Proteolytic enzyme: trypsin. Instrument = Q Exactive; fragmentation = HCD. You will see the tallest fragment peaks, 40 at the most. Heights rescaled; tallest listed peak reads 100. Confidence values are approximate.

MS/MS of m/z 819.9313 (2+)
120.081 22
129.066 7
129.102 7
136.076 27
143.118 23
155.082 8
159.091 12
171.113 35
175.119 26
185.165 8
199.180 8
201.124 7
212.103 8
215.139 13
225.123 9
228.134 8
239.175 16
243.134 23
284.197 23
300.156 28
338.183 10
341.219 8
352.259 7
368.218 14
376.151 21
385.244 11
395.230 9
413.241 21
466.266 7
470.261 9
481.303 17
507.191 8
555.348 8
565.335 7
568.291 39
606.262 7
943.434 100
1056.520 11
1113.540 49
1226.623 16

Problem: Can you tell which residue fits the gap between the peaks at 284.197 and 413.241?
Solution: That is a gap of 129.044, so it matches glutamate (E) (residue mass 129.043).

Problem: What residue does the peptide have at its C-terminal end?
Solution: Arginine (R).

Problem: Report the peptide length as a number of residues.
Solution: Its length is 14 residues.

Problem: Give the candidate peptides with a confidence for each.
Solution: LGLELGLPYDMVYR
Match confidence: near certain

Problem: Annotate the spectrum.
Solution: 136.076 = immonium Y, 143.118 = a2, 171.113 = b2, 175.119 = y1, 215.139 = LE-CO internal, 225.123 = LE-H2O internal, 243.134 = LE internal, 284.197 = b3, 300.156 = GLE internal, 338.183 = y2, 376.151 = PYD internal, 385.244 = a4, 395.230 = b4-H2O, 413.241 = b4, 507.191 = PYDM internal, 565.335 = b6-H2O, 568.291 = y4, 606.262 = PYDMV internal, 943.434 = y7, 1056.520 = y8, 1113.540 = y9, 1226.623 = y10